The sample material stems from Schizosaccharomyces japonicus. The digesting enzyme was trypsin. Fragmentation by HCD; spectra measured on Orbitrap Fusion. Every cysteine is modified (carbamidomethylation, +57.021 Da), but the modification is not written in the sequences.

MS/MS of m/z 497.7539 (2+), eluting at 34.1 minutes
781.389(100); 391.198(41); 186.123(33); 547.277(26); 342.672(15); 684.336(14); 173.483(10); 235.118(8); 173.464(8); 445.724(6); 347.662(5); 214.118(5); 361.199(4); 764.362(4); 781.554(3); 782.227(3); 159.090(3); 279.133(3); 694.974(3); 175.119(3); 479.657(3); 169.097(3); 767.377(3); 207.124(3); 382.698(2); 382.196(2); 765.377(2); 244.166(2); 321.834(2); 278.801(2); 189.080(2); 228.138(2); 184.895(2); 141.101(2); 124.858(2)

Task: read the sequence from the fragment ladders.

The precursor's neutral mass is 993.493 Da, given m/z 497.7539 and charge 2+.

y-ion ladder, read starting at the C-terminus, from H2O plus a proton (19.018):
y1 175.119: +156.101 = R
y2 361.199: +186.080 = W
y3 547.277: +186.078 = W
y4 684.336: +137.059 = H
y5 781.389: +97.053 = P
Beyond the last y ion, up to the whole peptide (MH+): 213.11 = a gap (could be G + R, or N + V, in either order)

These steps get as far as {213.11}PHWWR, leaving the gaps open.

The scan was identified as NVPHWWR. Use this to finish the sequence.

213.11 Da is NV, whose residues add up to 213.111.
The peptide's calculated mass is 993.493 Da.

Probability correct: 0.99
Fragment ions: 159.090 imm W, 175.119 y1+, 186.123 a2+, 207.124 PH-CO internal, 214.118 b2+, 235.118 PH internal, 342.672 y4++, 361.199 y2+, 391.198 y5++, 547.277 y3+, 684.336 y4+, 764.362 y5-NH3+, 781.389 y5+